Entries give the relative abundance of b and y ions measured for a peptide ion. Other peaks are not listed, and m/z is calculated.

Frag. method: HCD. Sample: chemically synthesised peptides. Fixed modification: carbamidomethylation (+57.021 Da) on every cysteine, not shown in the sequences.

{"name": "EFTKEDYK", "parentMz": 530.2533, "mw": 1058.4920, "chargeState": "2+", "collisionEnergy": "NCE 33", "mass": [147.113, 277.118, 310.176, 341.674, 378.166, 392.198, 425.203, 465.732, 506.261, 554.246, 635.304, 682.341, 750.330, 783.388, 913.394, 930.457], "i": [290, 70, 999, 20, 20, 80, 70, 90, 10, 140, 20, 120, 240, 300, 30, 20], "assignment": ["y1", "b2", "y2", "y5²⁺", "b3", "y6²⁺", "y3", "y7²⁺", "b4", "y4", "b5", "y5", "b6", "y6", "b7", "y7"]}

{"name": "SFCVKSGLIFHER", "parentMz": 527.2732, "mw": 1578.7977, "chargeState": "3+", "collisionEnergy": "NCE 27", "mass": [175.119, 221.114, 235.108, 294.648, 304.162, 351.190, 395.138, 436.243, 441.220, 479.759, 494.207, 543.806, 588.289, 593.341, 673.356, 701.373, 746.890, 766.355, 871.478, 879.439, 958.510, 992.523, 1086.605], "i": [50, 50, 140, 160, 50, 100, 80, 20, 220, 50, 30, 190, 400, 210, 999, 110, 30, 40, 30, 190, 90, 70, 40], "assignment": ["y1", "y3²⁺", "b2", "y4²⁺", "y2", "y5²⁺", "b3", "y7²⁺", "y3", "y8²⁺", "b4", "y9²⁺", "y4", "y10²⁺", "y11²⁺", "y5", "y12²⁺", "b7", "y7", "b8", "y8", "b9", "y9"]}

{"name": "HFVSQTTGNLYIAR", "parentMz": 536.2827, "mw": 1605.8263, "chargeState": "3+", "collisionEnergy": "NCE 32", "mass": [175.119, 246.156, 285.135, 350.674, 359.240, 384.203, 471.235, 522.303, 543.272, 599.294, 635.388, 700.341, 749.430, 801.389, 806.452, 858.410, 907.500, 972.453, 1008.547], "i": [390, 220, 420, 90, 519, 150, 150, 999, 110, 330, 290, 100, 280, 150, 719, 130, 250, 240, 140], "assignment": ["y1", "y2", "b2", "b6²⁺", "y3", "b3", "b4", "y4", "b10²⁺", "b5", "y5", "b6", "y6", "b7", "y7", "b8", "y8", "b9", "y9"]}

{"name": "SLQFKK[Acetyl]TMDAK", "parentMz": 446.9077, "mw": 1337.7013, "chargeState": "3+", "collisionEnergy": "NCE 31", "mass": [147.113, 201.123, 218.150, 329.182, 333.177, 432.236, 464.217, 505.771, 561.287, 565.265, 569.800, 626.342, 735.371, 863.466, 1010.534], "i": [400, 420, 999, 50, 160, 120, 120, 250, 939, 310, 50, 40, 320, 170, 40], "assignment": ["y1", "b2", "y2", "b3", "y3", "y7²⁺", "y4", "y8²⁺", "b9²⁺", "y5", "y9²⁺", "y10²⁺", "y6", "y7", "y8"]}

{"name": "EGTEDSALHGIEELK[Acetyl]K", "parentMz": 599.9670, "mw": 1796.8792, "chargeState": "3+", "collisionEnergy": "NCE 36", "mass": [147.113, 187.071, 280.176, 317.218, 430.302, 498.280, 554.822, 559.345, 590.340, 633.856, 688.388, 691.370, 755.891, 801.472, 806.415, 858.493, 995.552, 1108.636], "i": [330, 120, 30, 599, 270, 889, 150, 160, 110, 380, 310, 400, 90, 140, 30, 999, 480, 80], "assignment": ["y1", "b2", "y4²⁺", "y2", "y3", "y8²⁺", "y9²⁺", "y4", "y10²⁺", "y11²⁺", "y5", "y12²⁺", "y13²⁺", "y6", "y14²⁺", "y7", "y8", "y9"]}

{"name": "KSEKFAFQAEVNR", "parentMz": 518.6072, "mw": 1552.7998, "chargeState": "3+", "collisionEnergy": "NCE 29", "mass": [173.092, 175.119, 216.134, 289.162, 294.659, 310.674, 345.177, 346.192, 358.688, 388.230, 419.727, 432.222, 473.272, 483.756, 517.273, 519.274, 541.275, 583.796, 588.310, 605.322, 620.340, 669.844, 691.377, 713.360, 716.369, 838.446, 863.437, 934.474, 966.504, 1081.542], "i": [30, 90, 30, 140, 40, 20, 80, 40, 70, 350, 170, 70, 50, 100, 519, 460, 10, 30, 999, 110, 30, 60, 70, 450, 270, 60, 100, 80, 20, 70], "assignment": ["b3²⁺", "y1", "b2", "y2", "y5²⁺", "b5²⁺", "b3", "b6²⁺", "y6²⁺", "y3", "b7²⁺", "y7²⁺", "b4", "b8²⁺", "y4", "b9²⁺", "y9²⁺", "b10²⁺", "y5", "y10²⁺", "b5", "y11²⁺", "b6", "y12²⁺", "y6", "b7", "y7", "y8", "b8", "y9"]}

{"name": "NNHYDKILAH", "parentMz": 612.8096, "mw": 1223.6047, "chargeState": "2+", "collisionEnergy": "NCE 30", "mass": [156.077, 227.114, 229.093, 340.198, 366.152, 453.282, 498.767, 499.756, 529.215, 535.275, 555.788, 581.377, 644.242, 696.404, 772.337, 859.467, 885.421, 996.526, 998.505, 1069.542], "i": [999, 350, 40, 140, 210, 30, 380, 30, 60, 20, 110, 70, 100, 100, 80, 190, 90, 90, 110, 210], "assignment": ["y1", "y2", "b2", "y3", "b3", "y4", "y8²⁺", "b8²⁺", "b4", "b9²⁺", "y9²⁺", "y5", "b5", "y6", "b6", "y7", "b7", "y8", "b8", "b9"]}

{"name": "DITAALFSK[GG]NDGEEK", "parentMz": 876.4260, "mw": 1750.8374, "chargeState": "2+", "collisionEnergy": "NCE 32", "mass": [147.113, 229.118, 330.166, 401.203, 462.219, 472.240, 577.246, 640.810, 691.289, 933.427, 1020.459, 1167.528, 1280.612, 1351.649, 1523.734], "i": [150, 460, 370, 320, 300, 639, 180, 160, 370, 430, 739, 999, 639, 490, 140], "assignment": ["y1", "b2", "b3", "b4", "y4", "b5", "y5", "y10²⁺", "y6", "y7", "y8", "y9", "y10", "y11", "y13"]}

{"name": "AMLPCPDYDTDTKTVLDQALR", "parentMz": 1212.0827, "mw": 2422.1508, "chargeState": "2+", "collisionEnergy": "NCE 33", "mass": [175.119, 203.085, 288.203, 316.169, 487.299, 602.326, 715.410, 814.478, 819.920, 915.526, 925.960, 1005.975, 1043.621, 1054.502, 1111.044, 1144.668, 1259.695, 1360.743, 1475.770, 1638.833, 1850.913], "i": [150, 310, 40, 60, 360, 50, 140, 60, 60, 180, 909, 190, 50, 999, 130, 220, 40, 190, 110, 40, 50], "assignment": ["y1", "b2", "y2", "b3", "y4", "y5", "y6", "y7", "y14²⁺", "y8", "y16²⁺", "y17²⁺", "y9", "y18²⁺", "y19²⁺", "y10", "y11", "y12", "y13", "y14", "y16"]}